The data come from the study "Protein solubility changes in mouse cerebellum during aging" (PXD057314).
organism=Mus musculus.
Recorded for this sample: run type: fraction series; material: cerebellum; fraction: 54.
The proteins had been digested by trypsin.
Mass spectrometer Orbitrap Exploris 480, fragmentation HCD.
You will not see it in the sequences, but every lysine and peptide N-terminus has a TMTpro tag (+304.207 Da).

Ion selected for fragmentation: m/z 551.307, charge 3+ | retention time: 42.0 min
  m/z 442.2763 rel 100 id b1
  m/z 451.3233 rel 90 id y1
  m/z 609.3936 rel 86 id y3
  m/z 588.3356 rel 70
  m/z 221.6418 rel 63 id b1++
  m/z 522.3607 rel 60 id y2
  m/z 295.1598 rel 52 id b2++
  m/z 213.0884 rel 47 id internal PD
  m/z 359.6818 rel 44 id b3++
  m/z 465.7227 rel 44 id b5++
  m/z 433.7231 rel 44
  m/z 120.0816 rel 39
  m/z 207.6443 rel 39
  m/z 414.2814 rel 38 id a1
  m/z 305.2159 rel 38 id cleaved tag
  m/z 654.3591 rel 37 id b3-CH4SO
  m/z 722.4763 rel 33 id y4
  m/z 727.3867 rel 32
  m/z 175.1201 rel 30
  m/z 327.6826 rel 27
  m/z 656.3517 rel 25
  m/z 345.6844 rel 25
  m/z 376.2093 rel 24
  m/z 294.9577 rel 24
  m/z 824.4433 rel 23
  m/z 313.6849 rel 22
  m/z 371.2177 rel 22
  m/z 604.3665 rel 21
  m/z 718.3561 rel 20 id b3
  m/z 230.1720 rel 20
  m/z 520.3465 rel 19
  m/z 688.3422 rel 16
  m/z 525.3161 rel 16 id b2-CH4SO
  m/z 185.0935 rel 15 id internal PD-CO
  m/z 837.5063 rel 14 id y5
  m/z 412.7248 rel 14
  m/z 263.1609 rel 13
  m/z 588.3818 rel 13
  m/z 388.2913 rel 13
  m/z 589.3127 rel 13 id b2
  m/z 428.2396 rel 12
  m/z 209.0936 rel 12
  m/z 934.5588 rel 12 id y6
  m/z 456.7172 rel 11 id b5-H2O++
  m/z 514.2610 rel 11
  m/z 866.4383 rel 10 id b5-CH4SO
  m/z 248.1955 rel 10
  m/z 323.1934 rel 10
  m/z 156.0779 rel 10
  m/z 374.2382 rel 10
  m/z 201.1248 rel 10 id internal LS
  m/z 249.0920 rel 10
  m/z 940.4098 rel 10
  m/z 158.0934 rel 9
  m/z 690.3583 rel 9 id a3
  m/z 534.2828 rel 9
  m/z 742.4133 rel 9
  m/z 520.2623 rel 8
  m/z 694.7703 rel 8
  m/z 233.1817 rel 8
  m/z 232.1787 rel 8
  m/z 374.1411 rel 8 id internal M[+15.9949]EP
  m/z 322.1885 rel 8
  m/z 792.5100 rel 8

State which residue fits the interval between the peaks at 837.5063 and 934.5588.
The residue mass of proline (P) is 97.0528, which matches the gap of 97.0525.

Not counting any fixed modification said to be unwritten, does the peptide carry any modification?
Yep: oxidation on M2.

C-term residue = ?
The residue is lysine (K).

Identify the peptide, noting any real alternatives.
1) HM[+15.9949]EPDLSAK: near certain, 99%

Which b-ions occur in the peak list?
b1, b2, b3 and b5.

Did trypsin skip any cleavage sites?
None were missed.

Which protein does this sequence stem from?
Evolutionarily conserved signaling intermediate in Toll pathway, mitochondrial (Ecsit, Q9QZH6), residues 233 to 241.